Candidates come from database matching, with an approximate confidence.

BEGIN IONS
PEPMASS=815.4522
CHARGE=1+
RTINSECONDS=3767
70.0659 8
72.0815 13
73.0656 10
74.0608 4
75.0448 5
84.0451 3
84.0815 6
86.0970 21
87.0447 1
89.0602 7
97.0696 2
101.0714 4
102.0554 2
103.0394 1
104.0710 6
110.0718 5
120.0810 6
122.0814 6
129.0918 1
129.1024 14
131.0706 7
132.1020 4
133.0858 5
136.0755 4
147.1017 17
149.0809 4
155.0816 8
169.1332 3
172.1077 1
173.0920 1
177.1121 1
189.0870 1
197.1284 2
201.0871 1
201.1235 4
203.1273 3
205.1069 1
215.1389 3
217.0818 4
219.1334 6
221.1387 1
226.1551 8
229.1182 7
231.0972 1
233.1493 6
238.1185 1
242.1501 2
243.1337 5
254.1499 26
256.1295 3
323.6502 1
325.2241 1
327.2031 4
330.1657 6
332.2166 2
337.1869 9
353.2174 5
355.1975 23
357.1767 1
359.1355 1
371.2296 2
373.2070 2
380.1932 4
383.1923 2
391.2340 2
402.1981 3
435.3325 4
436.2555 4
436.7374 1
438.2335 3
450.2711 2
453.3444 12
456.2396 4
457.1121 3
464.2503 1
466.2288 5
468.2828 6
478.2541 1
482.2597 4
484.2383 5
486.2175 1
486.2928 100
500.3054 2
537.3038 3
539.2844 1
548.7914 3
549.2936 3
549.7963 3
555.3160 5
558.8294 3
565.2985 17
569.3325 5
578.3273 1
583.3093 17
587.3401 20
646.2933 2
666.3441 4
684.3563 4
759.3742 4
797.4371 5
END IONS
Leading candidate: VETPGVTI
Confidence: secure
Other candidates: none found
Mods: none
Formula: C36H62N8O13
Matched intensity: 57%
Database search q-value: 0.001
Protein's organism: Homo sapiens
Observed mass: 814.445 Da
Residues the ladder does not order: V1-E2, P4-G5
What each peak is: y1 132.1020, y2 233.1493, y3 332.2166, y5 486.2928, y6 587.3401, b2 229.1182, b3 330.1657, b5 484.2383, b6 583.3093, b7 684.3563, y2-H2O 215.1389, y4-H2O 371.2296, y5-H2O 468.2828, y6-H2O 569.3325, b5-H2O 466.2288, b6-H2O 565.2985, b7-H2O 666.3441, a2 201.1235, a6 555.3160, prec-H2O 797.4371, int PG 155.0816, int ET 231.0972, int TPG-H2O 238.1185, int PGV 254.1499, int TPG 256.1295, int TPGV 355.1975, immonium P 70.0659, immonium V 72.0815, immonium T 74.0608, immonium E-H2O 84.0451, immonium L/I 86.0970, immonium E 102.0554

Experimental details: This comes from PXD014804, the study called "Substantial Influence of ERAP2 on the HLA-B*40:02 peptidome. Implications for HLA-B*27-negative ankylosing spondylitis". Origin (species): Homo sapiens. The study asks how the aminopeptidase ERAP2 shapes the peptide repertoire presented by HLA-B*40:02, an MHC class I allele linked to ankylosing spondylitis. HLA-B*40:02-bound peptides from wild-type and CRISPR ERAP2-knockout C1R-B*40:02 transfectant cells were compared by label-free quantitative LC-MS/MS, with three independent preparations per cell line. Enzyme: none (no digestion step). The instrument was Q Exactive, and the fragmentation method was HCD.